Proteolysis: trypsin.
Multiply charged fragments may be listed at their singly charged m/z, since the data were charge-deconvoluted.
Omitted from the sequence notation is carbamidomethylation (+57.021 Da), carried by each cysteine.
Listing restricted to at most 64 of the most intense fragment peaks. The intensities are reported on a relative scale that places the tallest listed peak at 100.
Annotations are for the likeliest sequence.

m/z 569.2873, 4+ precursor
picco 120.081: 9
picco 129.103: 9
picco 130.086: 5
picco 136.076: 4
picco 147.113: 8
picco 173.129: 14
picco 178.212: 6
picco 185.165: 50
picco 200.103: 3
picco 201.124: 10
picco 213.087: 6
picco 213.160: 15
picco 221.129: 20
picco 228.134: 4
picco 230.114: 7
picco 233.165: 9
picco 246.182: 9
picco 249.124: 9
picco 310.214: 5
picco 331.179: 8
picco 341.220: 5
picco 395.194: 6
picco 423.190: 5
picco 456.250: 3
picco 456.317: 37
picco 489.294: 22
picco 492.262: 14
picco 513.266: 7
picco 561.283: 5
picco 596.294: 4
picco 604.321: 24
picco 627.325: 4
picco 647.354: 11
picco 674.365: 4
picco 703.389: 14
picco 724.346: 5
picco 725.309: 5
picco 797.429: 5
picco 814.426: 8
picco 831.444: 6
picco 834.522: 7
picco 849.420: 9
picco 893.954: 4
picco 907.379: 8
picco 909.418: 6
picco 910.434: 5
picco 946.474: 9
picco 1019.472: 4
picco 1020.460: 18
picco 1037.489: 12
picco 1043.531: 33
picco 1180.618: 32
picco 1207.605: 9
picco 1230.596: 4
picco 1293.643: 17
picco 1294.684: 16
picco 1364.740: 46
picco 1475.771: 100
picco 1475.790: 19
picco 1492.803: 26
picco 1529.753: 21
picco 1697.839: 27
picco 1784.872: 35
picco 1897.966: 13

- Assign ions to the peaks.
  147.113: y_1 | 489.294: y_3 | 604.321: y_4 | 703.389: y_5 | 831.444: y_6 | 946.474: y_7 | 1043.531: y_8 | 1529.753: y_12 | 1697.839: y_14 | 849.420: y_14^2 | 1784.872: y_15 | 1897.966: y_16 | 230.114: b_3 | 129.103: y_1-18 | 130.086: y_1-17 | 814.426: y_6-17 | 513.266: y_8-18^2 | 120.081: imm F | 136.076: imm Y

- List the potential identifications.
  GATFLSPAHVSYPDQVDWRK
Assignment confidence: 99%

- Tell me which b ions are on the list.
  b3.

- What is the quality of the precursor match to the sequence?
  The theoretical value, m/z 569.2880, yields a relative error of -1.2 ppm.